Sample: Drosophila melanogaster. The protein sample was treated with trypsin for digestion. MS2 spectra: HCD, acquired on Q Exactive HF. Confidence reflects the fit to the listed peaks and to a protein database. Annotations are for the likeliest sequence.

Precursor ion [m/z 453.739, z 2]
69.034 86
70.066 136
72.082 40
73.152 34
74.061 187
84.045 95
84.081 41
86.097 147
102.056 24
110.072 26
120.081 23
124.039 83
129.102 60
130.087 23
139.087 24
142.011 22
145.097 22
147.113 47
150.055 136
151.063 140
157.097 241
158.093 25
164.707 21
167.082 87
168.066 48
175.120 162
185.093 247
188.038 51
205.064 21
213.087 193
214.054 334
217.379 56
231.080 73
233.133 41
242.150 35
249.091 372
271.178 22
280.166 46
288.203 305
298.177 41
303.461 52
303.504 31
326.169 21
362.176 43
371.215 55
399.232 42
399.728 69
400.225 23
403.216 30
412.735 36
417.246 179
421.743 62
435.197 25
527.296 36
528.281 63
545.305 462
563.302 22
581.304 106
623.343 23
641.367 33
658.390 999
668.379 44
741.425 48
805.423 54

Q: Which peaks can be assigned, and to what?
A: 175.12 y1 +R, 288.20 y2 +I, 417.25 y3 +E, 545.31 y4 +Q, 658.39 y5 +L, 805.42 y6 +M(ox), 403.22 y6++, 249.09 b2 +TM(ox), 362.18 b3 +L, 158.09 y1-NH3, 271.18 y2-NH3, 399.23 y3-H2O, 527.30 y4-H2O, 528.28 y4-NH3, 641.37 y5-NH3, 741.43 y6-CH4SO, 371.22 y6-CH4SO++, 185.09 b2-CH4SO, 231.08 b2-H2O, 298.18 b3-CH4SO, 74.06 a1, 421.74 p-CH4SO++, 242.15 int. LQ, 84.05 imm(E-H2O), 86.10 imm(L/I), 102.06 imm(E)

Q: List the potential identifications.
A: TM(ox)LQEIR, probability 99%

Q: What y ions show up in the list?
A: y1, y2, y3, y4, y5 and y6.